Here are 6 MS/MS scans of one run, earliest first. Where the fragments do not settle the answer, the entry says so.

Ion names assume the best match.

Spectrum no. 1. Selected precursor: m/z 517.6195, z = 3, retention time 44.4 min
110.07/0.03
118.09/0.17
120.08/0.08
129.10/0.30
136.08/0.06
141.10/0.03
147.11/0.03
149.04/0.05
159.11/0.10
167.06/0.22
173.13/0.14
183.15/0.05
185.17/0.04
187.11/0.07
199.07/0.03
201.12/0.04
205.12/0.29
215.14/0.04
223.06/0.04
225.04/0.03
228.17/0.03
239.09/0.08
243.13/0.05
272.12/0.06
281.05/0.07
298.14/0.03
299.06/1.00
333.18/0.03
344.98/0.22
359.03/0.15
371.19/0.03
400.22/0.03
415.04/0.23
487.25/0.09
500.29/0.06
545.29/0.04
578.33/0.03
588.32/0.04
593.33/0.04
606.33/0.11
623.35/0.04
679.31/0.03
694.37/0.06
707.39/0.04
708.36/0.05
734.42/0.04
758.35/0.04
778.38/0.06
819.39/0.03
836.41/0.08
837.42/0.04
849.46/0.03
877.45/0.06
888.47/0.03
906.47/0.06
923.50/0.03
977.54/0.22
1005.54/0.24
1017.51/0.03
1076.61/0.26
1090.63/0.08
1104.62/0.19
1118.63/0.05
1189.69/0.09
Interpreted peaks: 118.09 -> y1 +V; 205.12 -> y2 +S; 228.17 -> b2 +KV; 606.33 -> b6; 734.42 -> b7 +K; 906.47 -> b8 +D(+57.02); 1005.54 -> b9 +V; 1104.62 -> b10 +V; 187.11 -> y2-H2O; 588.32 -> b6-H2O; 888.47 -> b8-H2O; 578.33 -> a6; 977.54 -> a9; 1076.61 -> a10; 371.19 -> internal D(+57.02)VV; 120.08 -> F immonium
Proposed peptides:
* KVSSGFKD(+57.02)VVLESV (likely)
* KVSSGFK(+57.02)DVVLESV (unlikely)
The site of the modification is ambiguous.
Measured neutral mass: 1549.837 Da

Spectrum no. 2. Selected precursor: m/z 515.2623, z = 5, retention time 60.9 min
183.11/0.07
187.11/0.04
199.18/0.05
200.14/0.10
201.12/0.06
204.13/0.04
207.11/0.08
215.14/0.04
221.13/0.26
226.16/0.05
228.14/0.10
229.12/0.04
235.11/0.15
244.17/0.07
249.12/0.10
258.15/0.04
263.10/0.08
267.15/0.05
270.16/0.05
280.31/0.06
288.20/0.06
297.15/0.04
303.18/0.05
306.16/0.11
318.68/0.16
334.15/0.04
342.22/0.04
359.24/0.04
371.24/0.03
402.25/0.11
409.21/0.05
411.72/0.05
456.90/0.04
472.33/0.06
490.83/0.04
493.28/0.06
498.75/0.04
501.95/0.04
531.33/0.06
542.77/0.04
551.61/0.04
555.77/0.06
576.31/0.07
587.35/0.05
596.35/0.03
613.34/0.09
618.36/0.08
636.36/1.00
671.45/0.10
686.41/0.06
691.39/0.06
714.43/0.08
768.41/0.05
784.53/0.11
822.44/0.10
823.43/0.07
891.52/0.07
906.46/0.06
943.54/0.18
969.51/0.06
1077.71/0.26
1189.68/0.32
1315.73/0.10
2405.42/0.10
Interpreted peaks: 303.18 -> y2 +QR; 402.25 -> y3 +V; 270.16 -> y4^2 +H; 636.36 -> y5 +P; 318.68 -> y5^2; 822.44 -> y6 +W; 411.72 -> y6^2; 969.51 -> y7 +F; 200.14 -> b2 +AK; 183.11 -> b2-NH3; 297.15 -> b3-H2O
Proposed peptides:
* AKDFESNKYASLTFFWPHVQR isolated at M+1 (probable)
Modifications: none | Explained intensity: 31% | Measured neutral mass: 2571.275 Da (M+1 peak)

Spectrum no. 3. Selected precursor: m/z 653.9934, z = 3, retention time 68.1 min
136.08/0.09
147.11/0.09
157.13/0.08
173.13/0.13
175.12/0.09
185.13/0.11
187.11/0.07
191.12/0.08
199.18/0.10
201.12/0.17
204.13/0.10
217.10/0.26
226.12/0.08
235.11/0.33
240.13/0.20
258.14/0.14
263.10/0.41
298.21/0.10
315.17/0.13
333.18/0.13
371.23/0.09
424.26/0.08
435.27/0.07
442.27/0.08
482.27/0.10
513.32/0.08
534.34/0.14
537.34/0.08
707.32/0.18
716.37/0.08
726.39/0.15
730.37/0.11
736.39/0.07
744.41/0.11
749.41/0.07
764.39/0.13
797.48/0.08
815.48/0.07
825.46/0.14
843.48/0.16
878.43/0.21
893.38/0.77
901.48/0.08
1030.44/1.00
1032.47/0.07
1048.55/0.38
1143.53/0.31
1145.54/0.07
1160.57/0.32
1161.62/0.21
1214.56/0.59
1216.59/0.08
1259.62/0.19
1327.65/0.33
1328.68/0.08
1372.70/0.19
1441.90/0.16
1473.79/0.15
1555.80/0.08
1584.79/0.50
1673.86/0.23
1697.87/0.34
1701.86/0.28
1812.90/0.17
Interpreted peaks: 204.13 -> y1 +K(+57.02); 333.18 -> y2 +E; 707.32 -> y6; 893.38 -> y8 +GE; 1030.44 -> y9 +H; 1143.53 -> y10 +L; 1214.56 -> y11 +A; 1327.65 -> y12 +L; 764.39 -> y14^2 +SL; 1584.79 -> y15 +G; 1697.87 -> y16 +L; 1812.90 -> y17 +D; 263.10 -> b2 +FD; 187.11 -> y1-NH3; 315.17 -> y2-H2O; 235.11 -> a2; 157.13 -> internal LA-CO; 173.13 -> internal SL-CO; 185.13 -> internal LA; 201.12 -> internal SL; 240.13 -> internal LGS-H2O; 258.14 -> internal LGS; 298.21 -> internal LLA; 435.27 -> internal LALH
Proposed peptides:
* FDLGSLLALHGEGSTEEK(+57.02) (possible)
* FDLGSLLALHGEGSTEE(+57.02)K (unlikely)
The site of the modification is ambiguous.
Measured neutral mass: 1958.958 Da

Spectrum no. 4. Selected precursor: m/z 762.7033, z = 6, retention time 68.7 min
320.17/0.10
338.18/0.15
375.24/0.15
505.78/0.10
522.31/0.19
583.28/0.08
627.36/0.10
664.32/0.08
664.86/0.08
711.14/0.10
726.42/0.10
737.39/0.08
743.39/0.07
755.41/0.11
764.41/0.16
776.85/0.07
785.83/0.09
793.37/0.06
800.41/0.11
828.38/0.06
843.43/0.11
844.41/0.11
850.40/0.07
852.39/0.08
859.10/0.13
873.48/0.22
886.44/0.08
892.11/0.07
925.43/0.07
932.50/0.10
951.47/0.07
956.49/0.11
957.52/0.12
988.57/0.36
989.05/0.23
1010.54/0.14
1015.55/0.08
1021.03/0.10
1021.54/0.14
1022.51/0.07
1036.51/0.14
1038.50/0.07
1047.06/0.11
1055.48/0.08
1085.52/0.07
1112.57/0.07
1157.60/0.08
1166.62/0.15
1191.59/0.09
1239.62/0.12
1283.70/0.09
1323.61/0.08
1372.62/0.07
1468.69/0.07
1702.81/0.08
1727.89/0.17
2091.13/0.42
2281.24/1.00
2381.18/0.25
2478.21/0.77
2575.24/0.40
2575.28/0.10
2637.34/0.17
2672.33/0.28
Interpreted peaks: 627.36 -> y5; 726.42 -> y6 +V; 873.48 -> y7 +F; 1010.54 -> y8 +H; 505.78 -> y8^2; 1157.60 -> y9 +F; 843.43 -> y14^2; 1036.51 -> y17^2 +RDD; 2381.18 -> y20 +PPD; 2478.21 -> y21 +P; 1239.62 -> y21^2; 2575.28 -> y22 +P; 859.10 -> y22^3; 2672.33 -> y23 +P; 338.18 -> b3 +SIH; 844.41 -> b8; 583.28 -> b11^2 +PHS; 828.38 -> b15^2; 1085.52 -> y18-NH3^2; 320.17 -> b3-H2O; 1038.50 -> b19-NH3^2
Proposed peptides:
* SIHNSFSAPHSFVDEDKPPPPPDRDDKDDGLFHFVGYIFK isolated at M+1 (probable)
Modifications: none | Explained intensity: 35% | Measured neutral mass: 4570.176 Da (M+1 peak)

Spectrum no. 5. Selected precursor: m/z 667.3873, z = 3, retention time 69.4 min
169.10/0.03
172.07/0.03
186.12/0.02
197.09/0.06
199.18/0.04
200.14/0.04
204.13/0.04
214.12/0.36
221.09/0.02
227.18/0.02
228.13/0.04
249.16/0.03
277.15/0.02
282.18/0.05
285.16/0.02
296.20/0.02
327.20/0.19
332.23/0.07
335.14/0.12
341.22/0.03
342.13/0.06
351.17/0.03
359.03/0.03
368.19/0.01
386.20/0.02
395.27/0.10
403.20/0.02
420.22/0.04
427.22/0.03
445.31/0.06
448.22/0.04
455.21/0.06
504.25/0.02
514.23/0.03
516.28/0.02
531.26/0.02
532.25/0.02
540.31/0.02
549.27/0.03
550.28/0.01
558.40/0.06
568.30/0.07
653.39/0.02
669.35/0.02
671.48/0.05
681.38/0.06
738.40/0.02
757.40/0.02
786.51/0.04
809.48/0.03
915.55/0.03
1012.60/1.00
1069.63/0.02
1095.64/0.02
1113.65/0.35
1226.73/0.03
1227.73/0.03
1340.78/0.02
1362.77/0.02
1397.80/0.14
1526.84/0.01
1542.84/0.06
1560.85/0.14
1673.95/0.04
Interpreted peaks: 204.13 -> y1 +K(+57.02); 332.23 -> y2 +K; 445.31 -> y3 +L; 558.40 -> y4 +L; 671.48 -> y5 +I; 786.51 -> y6 +D; 915.55 -> y7 +E; 1012.60 -> y8 +P; 1113.65 -> y9 +T; 1226.73 -> y10 +L; 1340.78 -> y11 +N; 1397.80 -> y12 +G; 1560.85 -> y13 +Y; 1673.95 -> y14 +I; 214.12 -> b2 +VN; 327.20 -> b3 +L; 1095.64 -> y9-H2O; 197.09 -> b2-NH3; 186.12 -> a2; 172.07 -> internal GN; 199.18 -> internal LI-CO; 200.14 -> internal NL-CO; 221.09 -> internal YG; 227.18 -> internal LI; 228.13 -> internal NL; 249.16 -> internal IY-CO; 277.15 -> internal IY; 285.16 -> internal GNL; 335.14 -> internal YGN; 341.22 -> internal NLI; 342.13 -> internal PED; 386.20 -> internal GNLT; 448.22 -> internal IYGN; 455.21 -> internal PEDI; 568.30 -> internal PEDIL; 681.38 -> internal PEDILL; 1227.73 -> y10 iso1
Proposed peptides:
* VNLIYGNLTPEDILLKK(+57.02) (likely)
Measured neutral mass: 1999.140 Da

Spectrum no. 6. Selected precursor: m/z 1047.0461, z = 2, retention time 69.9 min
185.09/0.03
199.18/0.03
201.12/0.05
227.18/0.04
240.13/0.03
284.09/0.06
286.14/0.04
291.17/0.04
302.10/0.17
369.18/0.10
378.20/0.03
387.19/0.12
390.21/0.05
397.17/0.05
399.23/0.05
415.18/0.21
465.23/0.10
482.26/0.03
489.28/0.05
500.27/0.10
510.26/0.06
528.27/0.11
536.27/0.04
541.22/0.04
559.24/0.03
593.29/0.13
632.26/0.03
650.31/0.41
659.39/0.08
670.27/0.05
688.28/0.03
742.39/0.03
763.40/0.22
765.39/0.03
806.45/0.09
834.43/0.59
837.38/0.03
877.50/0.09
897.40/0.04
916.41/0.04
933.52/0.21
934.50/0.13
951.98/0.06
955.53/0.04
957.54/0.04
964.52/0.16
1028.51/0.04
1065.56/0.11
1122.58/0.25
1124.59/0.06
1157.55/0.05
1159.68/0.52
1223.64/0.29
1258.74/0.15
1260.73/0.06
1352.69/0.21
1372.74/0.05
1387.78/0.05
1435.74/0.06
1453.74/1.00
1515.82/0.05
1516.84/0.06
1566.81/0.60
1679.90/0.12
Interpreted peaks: 291.17 -> y3 +SGK; 378.20 -> y4 +S; 465.23 -> y5 +S; 536.27 -> y6 +A; 593.29 -> y7 +G; 650.31 -> y8 +G; 763.40 -> y9 +L; 834.43 -> y10 +A; 1159.68 -> y13 +ILV; 1258.74 -> y14 +V; 1515.82 -> y16 +EQ; 185.09 -> b2-H2O; 286.14 -> b3-H2O; 559.24 -> b6-H2O; 688.28 -> b7-H2O; 1028.51 -> b10-H2O
Proposed peptides:
* TTTGSEEQVILVALGGASSSGK isolated at M+1 (confident)
Modifications: none | Explained intensity: 31% | Measured neutral mass: 2092.078 Da (M+1 peak)

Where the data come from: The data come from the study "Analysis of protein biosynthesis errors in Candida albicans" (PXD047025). Sample from Candida albicans. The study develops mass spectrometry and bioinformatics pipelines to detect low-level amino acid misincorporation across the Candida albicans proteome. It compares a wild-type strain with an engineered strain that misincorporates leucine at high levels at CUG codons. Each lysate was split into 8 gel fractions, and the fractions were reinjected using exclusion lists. Digestion: trypsin. Instrument = Q Exactive.